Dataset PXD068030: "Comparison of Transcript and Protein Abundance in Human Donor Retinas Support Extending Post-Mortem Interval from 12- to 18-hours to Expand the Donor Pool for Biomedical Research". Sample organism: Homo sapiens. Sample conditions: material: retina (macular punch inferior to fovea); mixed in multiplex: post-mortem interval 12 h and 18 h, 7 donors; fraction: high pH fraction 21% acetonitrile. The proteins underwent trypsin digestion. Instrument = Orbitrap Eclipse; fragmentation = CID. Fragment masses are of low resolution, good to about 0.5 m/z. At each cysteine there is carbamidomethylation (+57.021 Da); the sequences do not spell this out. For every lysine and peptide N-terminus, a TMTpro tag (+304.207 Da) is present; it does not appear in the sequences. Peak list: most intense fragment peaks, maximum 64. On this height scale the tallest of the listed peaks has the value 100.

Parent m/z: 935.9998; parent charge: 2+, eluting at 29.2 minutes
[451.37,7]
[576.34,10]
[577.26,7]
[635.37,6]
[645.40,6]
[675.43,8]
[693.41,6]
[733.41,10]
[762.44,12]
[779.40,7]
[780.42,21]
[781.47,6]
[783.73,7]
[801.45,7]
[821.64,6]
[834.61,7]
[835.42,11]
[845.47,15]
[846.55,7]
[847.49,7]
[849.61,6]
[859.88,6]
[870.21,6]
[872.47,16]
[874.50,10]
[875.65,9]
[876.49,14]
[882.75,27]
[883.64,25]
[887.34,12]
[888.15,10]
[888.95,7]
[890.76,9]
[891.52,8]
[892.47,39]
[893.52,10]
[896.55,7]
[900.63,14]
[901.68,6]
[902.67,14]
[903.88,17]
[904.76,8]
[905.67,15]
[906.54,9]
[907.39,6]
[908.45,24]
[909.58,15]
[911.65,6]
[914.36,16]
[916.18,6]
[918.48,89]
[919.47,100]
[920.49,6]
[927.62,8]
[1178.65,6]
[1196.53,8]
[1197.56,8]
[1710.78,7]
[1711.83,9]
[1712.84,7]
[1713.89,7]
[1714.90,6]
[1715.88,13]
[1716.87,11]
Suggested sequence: AAEVCQQSNQK [very likely, 90%]
Molecular formula: C65[13C]14H133N19[15N]4O26S; Protein: Metabotropic glycine receptor (GPR158, Q5T848); Position in protein: 1054-1064; Precursor neutral mass: 1869.985 Da; Order not shown by the fragments: A1-E3, N9-Q10
Explained peaks: 451.37: y1+, 576.34: b3+, 675.43: b4+, 693.41: y3+, 762.44: y4-H2O+, 780.42: y4+, 781.47: y4+ M+1, 835.42: b5+, 908.45: y5+, 909.58: y5+ M+1, 1196.53: y7+